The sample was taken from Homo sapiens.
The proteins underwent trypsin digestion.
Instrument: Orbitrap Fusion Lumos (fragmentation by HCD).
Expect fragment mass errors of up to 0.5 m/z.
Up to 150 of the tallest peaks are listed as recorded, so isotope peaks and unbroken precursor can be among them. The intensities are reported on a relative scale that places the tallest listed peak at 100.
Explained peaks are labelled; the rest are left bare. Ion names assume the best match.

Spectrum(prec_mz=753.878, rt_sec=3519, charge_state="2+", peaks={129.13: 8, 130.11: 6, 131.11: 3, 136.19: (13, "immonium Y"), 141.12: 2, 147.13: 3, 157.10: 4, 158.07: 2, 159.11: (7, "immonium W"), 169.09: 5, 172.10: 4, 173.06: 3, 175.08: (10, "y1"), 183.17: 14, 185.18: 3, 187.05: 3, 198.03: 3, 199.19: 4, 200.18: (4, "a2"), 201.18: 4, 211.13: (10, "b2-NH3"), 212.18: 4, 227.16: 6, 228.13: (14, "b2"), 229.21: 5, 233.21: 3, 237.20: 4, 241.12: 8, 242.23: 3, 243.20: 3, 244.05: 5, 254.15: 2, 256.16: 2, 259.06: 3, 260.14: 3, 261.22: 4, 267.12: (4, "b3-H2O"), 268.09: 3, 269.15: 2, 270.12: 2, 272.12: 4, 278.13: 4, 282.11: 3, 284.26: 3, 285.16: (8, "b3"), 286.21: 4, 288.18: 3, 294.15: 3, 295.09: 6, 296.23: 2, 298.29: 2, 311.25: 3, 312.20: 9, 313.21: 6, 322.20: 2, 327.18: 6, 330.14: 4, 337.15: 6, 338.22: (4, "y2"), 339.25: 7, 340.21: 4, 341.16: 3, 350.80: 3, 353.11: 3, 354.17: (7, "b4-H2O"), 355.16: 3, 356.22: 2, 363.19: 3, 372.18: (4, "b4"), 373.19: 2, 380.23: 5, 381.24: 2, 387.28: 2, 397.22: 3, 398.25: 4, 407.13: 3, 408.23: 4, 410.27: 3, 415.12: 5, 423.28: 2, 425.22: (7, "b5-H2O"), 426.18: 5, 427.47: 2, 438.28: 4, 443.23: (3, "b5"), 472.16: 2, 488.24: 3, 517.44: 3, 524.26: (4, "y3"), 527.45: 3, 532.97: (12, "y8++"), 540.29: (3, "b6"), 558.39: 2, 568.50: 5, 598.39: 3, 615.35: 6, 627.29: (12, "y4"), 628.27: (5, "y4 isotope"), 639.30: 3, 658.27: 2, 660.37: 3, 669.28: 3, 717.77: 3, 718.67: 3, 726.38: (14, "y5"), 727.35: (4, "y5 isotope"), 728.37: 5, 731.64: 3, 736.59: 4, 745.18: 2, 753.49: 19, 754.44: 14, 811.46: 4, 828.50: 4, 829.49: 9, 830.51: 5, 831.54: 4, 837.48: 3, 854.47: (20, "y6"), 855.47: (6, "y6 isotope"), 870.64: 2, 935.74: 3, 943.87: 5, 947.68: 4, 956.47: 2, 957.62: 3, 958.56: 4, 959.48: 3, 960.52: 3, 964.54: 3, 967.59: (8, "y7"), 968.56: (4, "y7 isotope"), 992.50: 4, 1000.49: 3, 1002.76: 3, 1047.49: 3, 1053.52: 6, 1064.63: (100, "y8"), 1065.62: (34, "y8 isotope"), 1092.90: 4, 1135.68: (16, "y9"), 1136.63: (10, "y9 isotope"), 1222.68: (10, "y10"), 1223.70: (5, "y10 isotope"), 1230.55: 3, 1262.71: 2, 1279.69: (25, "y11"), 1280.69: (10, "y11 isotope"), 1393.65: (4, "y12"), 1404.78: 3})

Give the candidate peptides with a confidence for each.
LNGSAPIQVCWYR (prob. 99%)